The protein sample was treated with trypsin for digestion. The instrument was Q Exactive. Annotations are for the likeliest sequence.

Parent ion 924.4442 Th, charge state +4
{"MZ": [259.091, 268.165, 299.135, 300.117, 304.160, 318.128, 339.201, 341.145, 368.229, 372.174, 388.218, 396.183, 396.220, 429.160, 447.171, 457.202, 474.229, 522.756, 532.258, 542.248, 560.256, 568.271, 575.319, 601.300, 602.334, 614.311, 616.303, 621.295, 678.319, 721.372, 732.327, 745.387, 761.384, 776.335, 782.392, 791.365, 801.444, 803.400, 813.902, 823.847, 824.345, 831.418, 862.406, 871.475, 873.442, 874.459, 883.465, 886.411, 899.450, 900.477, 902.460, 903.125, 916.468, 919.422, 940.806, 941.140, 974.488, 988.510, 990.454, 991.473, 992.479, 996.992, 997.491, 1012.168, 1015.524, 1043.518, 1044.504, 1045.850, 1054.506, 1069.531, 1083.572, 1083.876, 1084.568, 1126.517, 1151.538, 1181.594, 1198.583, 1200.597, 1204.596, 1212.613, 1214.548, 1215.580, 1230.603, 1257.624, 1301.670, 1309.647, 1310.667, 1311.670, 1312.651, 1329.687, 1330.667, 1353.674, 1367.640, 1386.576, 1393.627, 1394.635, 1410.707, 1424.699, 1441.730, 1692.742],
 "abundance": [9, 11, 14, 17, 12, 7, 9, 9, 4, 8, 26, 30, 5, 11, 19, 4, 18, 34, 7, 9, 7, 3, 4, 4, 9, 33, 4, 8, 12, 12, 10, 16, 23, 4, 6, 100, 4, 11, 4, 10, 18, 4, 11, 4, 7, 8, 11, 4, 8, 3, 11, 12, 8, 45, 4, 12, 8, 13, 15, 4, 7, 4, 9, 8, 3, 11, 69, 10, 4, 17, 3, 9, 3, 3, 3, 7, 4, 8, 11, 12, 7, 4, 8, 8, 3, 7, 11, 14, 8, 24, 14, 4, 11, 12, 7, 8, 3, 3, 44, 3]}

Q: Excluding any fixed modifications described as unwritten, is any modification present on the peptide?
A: Nope.

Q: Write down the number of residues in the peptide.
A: A total of 33 residues.

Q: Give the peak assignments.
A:
- y9, 1044.504
- y9++, 522.756
- b4, 447.171
- y8++, 474.229
- b3-H2O, 300.117
- y2, 304.160
- y21+++, 803.400
- y21++, 1204.596
- y24+++, 902.460
- b4-H2O, 429.160
- y28+++, 1045.850
- y6, 732.327
- b5-H2O, 542.248
- y18-NH3++, 997.491
- int(EEL), 372.174
- y27+++, 1012.168
- y11, 1200.597
- y23+++, 873.442
- b5, 560.256
- b3, 318.128
- a5, 532.258
- int(PHYRVE), 782.392
- y15++, 813.902
- y32+++, 1198.583
- b7, 776.335
- y25+++, 940.806
- y25++, 1410.707
- y13-H2O, 1424.699

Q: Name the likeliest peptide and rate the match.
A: {"TSEELTDVDSPLPHYRVEPSLEGVPSKGNQEER": "90%"}

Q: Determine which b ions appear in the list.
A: b3, b4, b5 and b7.

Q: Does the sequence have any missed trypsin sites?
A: Uncut after R16 and K27; total 2.

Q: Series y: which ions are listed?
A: y2, y6, y8, y9, y11, y15, y21, y23, y24, y25, y27, y28 and y32.

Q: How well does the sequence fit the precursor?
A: Theoretical m/z 924.4512; mass error -7.6 ppm.